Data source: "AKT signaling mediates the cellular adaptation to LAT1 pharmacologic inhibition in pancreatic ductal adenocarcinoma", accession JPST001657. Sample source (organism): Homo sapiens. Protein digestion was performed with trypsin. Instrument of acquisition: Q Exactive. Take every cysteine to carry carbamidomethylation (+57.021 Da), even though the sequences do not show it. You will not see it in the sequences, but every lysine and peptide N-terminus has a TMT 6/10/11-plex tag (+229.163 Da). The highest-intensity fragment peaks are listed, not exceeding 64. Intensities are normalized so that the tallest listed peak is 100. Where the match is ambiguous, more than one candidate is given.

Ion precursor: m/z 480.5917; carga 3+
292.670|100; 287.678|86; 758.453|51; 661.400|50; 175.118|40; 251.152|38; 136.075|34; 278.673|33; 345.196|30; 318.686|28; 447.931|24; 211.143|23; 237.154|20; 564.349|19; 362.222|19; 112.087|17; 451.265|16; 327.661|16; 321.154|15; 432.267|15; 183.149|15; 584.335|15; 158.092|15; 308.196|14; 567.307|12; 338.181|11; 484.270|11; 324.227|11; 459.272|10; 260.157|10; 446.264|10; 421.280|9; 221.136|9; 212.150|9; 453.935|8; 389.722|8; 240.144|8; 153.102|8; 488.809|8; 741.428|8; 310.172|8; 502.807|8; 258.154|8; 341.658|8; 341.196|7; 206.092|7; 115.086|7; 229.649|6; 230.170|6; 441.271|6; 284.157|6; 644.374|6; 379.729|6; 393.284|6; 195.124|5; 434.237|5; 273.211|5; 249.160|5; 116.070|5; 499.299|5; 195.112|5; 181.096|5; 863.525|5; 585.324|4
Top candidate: DRT(ph)PPLLYR
Assignment confidence: 0.99
Not ruled out: none
Mass error: -0.3 ppm; Backbone bonds with an ion: 8 of 8; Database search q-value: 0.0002; Protein: RNA-binding protein 15 (RBM15, Q96T37); Residues: 566-574
Peak assignments:
y1	175.118
y2	338.181
y3	451.265
y4	564.349
y5	661.400
y6	758.453
y6^2+	379.729
b1	345.196
b2^2+	251.152
b3^2+	341.658
y1-NH3	158.092
y2-NH3	321.154
y3-NH3	434.237
y5-NH3	644.374
y6-NH3	741.428
y8-H3PO4^2+	499.299
b2-NH3	484.270
b3-H3PO4	584.335
b3-H3PO4^2+	292.670
b4-H3PO4^2+	341.196
b5-H3PO4^2+	389.722
b6-H3PO4^2+	446.264
b7-H3PO4^2+	502.807
precursor-H3PO4^3+	447.931
int PL-CO	183.149
int PP	195.112
int PL	211.143
int PPL	308.196
int PLL	324.227
int PPLL	421.280
immonium R-NH3	112.087
immonium Y	136.075
tag ion	230.170